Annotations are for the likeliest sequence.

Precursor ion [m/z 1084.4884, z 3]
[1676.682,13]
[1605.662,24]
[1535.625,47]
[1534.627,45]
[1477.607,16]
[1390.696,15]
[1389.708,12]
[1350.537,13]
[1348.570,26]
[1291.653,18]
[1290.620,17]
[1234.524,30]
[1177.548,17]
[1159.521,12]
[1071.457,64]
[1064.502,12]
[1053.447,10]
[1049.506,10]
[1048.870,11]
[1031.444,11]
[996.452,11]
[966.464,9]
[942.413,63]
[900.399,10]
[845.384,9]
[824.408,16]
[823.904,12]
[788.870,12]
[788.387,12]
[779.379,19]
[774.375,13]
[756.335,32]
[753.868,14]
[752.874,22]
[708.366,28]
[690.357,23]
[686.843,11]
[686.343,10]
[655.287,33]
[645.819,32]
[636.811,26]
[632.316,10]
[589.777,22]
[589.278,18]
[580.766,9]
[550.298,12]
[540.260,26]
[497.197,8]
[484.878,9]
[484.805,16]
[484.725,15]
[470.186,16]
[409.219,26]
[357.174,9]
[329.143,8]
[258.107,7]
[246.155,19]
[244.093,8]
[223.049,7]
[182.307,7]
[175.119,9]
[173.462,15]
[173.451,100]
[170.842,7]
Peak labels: y1 at 175.119; y2 at 246.155; y3 at 409.219; y4 at 540.260; y5 at 655.287; y6 at 756.335; y7 at 942.413; y8 at 1071.457; y9 at 1234.524; y10 at 1348.570; y11 at 1477.607; y12 at 1534.627; y13 at 1605.662; b5 at 550.298; b7 at 708.366; b11 at 1177.548; b11^2 at 589.278; b12^2 at 645.819; b13 at 1389.708; b14^2 at 752.874; b15^2 at 788.387; b16^2 at 823.904; y8-H2O at 1053.447; b7-H2O at 690.357; b11-NH3^2 at 580.766; b12-H2O^2 at 636.811; b13-H2O^2 at 686.343; b13-NH3^2 at 686.843; b15-H2O^2 at 779.379; int. EN at 244.093; int. DAA at 258.107; int. DAAA at 329.143; int. ENL at 357.174; int. PEEN at 470.186; b11^2 isotope at 589.777; b16^2 isotope at 824.408; y12 isotope at 1535.625
Likeliest peptide: ELHGIGTPEENLVDAAAGENYEWTDMYAR - 99%
Molecular formula: C141H207N37O50S; Precursor error: -2.4 ppm; Intensity explained: 67%; Bond coverage: 20 of 28; From protein: Rubrerythrin (ABID13_001890, A0A3E2VDS5); Protein positions: 64-92; Organism: Enterocloster citroniae; Residues whose order the peaks leave open: E1-I5, G6-T7, P8-N11

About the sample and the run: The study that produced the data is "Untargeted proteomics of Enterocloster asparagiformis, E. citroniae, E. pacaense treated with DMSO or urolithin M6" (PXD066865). Study of urolithin metabolism by gut Enterocloster species. Cultures of E. asparagiformis, E. citroniae and E. pacaense were treated with urolithin M6 or DMSO vehicle, and untargeted proteomics was used to find proteins induced by the urolithin, leading to a 10-hydroxy urolithin dehydroxylase operon (uxd). Sample details: material: cell lysate; treatment: vehicle (DMSO); time: 4 h. The digesting enzyme was trypsin. Which instrument? Orbitrap Fusion.